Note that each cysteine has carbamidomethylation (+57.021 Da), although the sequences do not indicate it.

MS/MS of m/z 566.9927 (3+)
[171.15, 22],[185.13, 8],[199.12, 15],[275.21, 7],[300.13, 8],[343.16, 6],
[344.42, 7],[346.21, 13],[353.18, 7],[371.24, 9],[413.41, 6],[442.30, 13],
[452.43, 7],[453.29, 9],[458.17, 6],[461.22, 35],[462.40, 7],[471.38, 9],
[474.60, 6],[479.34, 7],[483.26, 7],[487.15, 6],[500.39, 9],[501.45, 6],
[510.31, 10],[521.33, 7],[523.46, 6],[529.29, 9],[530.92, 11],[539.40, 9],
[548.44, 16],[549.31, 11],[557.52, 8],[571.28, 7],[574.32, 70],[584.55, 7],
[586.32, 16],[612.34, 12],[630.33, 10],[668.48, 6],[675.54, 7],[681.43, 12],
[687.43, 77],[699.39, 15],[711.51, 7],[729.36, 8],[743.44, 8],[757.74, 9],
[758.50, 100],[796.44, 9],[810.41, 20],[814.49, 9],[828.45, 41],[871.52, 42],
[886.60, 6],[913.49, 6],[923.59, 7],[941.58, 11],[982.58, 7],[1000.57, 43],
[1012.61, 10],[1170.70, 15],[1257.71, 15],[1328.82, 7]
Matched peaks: y3 (275.21); y4 (346.21); y5 (461.22); y6 (574.32); y7 (687.43); y7^2 (344.42); y8 (758.50); y9 (871.52); y10 (1000.57); y11^2 (557.52); y12 (1170.70); y13 (1257.71); y14 (1328.82); b2 (199.12); b3 (300.13); b4 (371.24); b5 (442.30); b6 (529.29); b7 (586.32); b8 (699.39); b9 (828.45); b10 (941.58); b10^2 (471.38); b11 (1012.61); y10-H2O (982.58); y11-H2O^2 (548.44); b4-H2O (353.18); b8-H2O (681.43); b9-H2O (810.41); b10-H2O (923.59); b14-H2O^2 (668.48); a2 (171.15)
Ranking: {"VVTAASGIEIALLDAAGK": "confident"}
Formula: C75H131N19O25; Calculated mass: 1697.9564 Da; Precursor error: -0.0 ppm; Share of listed intensity explained: 74%; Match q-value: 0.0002; Residues whose order the peaks leave open: A16-K18

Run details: The sample: run type: fraction series; organism: Candidatus Nanohaloarchaeum antarcticus with Halorubrum lacusprofundi (enrichment co-culture); material: cells (whole cell protein extract); extract: SDS-PAGE gel slice, in-gel trypsin digest; fraction: gel slice below 52 kDa. Proteolytic enzyme: trypsin. Spectrometer: Orbitrap Fusion Lumos. MS2 resolution: low (0.5 m/z tolerance).